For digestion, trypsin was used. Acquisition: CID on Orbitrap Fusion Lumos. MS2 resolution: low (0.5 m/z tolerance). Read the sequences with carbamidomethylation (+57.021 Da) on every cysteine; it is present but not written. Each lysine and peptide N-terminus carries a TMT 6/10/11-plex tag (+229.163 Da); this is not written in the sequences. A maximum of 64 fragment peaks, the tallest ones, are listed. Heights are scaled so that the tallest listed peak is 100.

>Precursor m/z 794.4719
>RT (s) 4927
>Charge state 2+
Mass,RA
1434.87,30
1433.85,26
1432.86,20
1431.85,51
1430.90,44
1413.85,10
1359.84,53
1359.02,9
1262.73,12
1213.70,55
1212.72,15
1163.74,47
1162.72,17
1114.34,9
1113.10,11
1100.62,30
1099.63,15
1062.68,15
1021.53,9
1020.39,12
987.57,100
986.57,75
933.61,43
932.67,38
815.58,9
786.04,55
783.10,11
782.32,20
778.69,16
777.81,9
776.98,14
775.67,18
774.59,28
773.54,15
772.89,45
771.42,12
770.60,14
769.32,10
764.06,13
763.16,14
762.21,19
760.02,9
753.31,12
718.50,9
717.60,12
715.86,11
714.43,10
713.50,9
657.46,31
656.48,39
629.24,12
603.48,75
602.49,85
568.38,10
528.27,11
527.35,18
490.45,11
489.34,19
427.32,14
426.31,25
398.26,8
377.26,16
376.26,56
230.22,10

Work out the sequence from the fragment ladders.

The neutral mass of the precursor (m/z 794.4719, 2+) is 1586.929 Da.

In the y series, reading runs from the C-terminus and begins at water plus a proton (19.018):
y1 376.26: +357.24 = K(+229.16)
y2 489.34: +113.08 = L/I
y3 602.49: +113.15 = L/I
y4 717.60: +115.11 = D
y5 774.59: +56.99 = G
y7 932.67: +158.08 = maybe A + S, or G + T; order not shown
y9 1162.72: +230.05 = maybe D + D, or E + T, or M + V; order not shown
Subtracting the last y ion from MH+: 425.22 = maybe P + V, after taking off the terminal +229.16; order not shown

b ions: N-terminus first, starting mass one proton (1.007):
b2 426.31: +425.30 = maybe P + V, after taking off the terminal +229.16; order not shown
b3 527.35: +101.04 = T
b4 656.48: +129.13 = E
b5 713.50: +57.02 = G
b 986.57: +273.07 = maybe C(+57.02) + L/I, or S + W; order not shown
b 1099.63: +113.06 = L/I
b 1212.72: +113.09 = L/I
Whole peptide (MH+, less water) minus the last b ion: 357.21 = K(+229.16)

b 713.50 plus y 774.59 differs from the neutral mass plus two protons by 100.85 = T

These steps get as far as <425.30>TEGTGDLLK, leaving the gaps open. Leu and Ile weigh the same, so both are written L.

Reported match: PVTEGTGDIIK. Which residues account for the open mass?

[+229.1629]-PV weighs 425.284, for the gap of 425.30.
Calculated mass 1586.929 Da; observed 1586.929 Da.

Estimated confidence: 99%
Annotation: 376.26 [y1], 377.26 [y1 M+1], 398.26 [a2], 426.31 [b2], 489.34 [y2], 527.35 [b3], 602.49 [y3], 656.48 [b4], 713.50 [b5], 717.60 [y4], 774.59 [y5], 775.67 [y5 M+1], 932.67 [y7], 986.57 [b8], 1099.63 [b9], 1162.72 [y9], 1212.72 [b10]